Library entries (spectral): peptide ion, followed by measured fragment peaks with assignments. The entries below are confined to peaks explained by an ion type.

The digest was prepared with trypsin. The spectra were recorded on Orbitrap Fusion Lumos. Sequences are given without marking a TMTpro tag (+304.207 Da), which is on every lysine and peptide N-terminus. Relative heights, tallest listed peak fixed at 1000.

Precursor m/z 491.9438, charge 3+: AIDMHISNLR
<110.071, 541> imm H
<158.092, 25> y1-NH3
<175.118, 106> y1
<202.082, 45> SN internal
<223.155, 91> HI-CO internal
<241.111, 37> MH-CO internal
<251.150, 53> HI internal
<269.106, 151> MH internal
<271.176, 46> y2-NH3
<288.203, 41> y2
<305.214, 37> intact tag
<315.165, 40> ISN internal
<348.257, 51> a1
<370.213, 240> y6 2+
<376.251, 227> b1
<382.189, 34> MHI internal
<384.133, 24> DMH internal
<385.218, 44> y3-NH3
<402.245, 43> y3
<435.734, 66> y7 2+
<436.734, 81> b5 2+
<472.250, 46> y4-NH3
<489.277, 678> y4
<489.333, 103> b2
<536.792, 19> b7 2+
<549.789, 25> y9 2+
<584.349, 44> y5-H2O
<584.805, 14> b8-H2O 2+
<585.340, 36> y5-NH3
<593.813, 15> b8 2+
<602.361, 828> y5
<604.362, 1000> b3
<707.406, 90> a4
<721.407, 11> y6-H2O
<722.395, 22> y6-NH3
<735.402, 469> b4
<739.419, 272> y6
<870.458, 104> y7
<985.485, 145> y8
<1098.572, 68> y9
Confidence in the match: very strong

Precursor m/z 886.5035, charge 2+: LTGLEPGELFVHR
<175.119, 233> y1
<284.124, 100> EPG internal
<295.151, 63> y2-NH3
<305.214, 203> intact tag
<312.177, 102> y2
<390.302, 213> a1
<418.298, 557> b1
<519.344, 159> b2
<558.316, 69> y4
<576.367, 157> b3
<643.348, 74> PGELFV internal
<661.452, 61> a4
<671.396, 237> y5
<689.449, 215> b4
<790.503, 60> a5
<818.493, 604> b5
<877.497, 172> p-H2O 2+
<937.487, 81> y8-NH3
<954.513, 1000> y8
<1083.556, 240> y9
<1101.607, 121> b8
<1214.693, 96> b9
<1253.658, 280> y11
<1354.707, 726> y12
Confidence in the match: very strong

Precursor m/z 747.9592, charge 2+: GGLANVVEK
<305.213, 260> intact tag
<362.235, 251> b1
<419.257, 198> b2
<451.319, 889> y1
<504.346, 222> a3
<532.340, 529> b3
<562.353, 105> y2-H2O
<575.385, 68> a4
<580.362, 770> y2
<603.377, 481> b4
<679.430, 656> y3
<689.423, 73> a5
<717.420, 985> b5
<738.957, 237> p-H2O 2+
<739.446, 287> p-NH3 2+
<778.498, 297> y4
<788.492, 249> a6
<816.488, 1000> b6
<887.567, 59> a7
<892.538, 337> y5
<915.556, 807> b7
<963.578, 314> y6
<1016.603, 66> a8
<1044.600, 590> b8
<1076.659, 63> y7
<1133.683, 115> y8
Confidence in the match: very strong

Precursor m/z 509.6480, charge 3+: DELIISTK
<276.688, 36> y2 2+
<305.216, 78> intact tag
<420.242, 93> b1
<451.320, 385> y1
<521.287, 49> a2
<549.283, 466> b2
<552.367, 256> y2
<621.383, 33> y3-H2O
<634.370, 131> a3
<639.399, 382> y3
<662.368, 1000> b3
<747.457, 78> a4
<752.487, 74> y4
<775.451, 549> b4
<888.528, 41> b5
Confidence in the match: very strong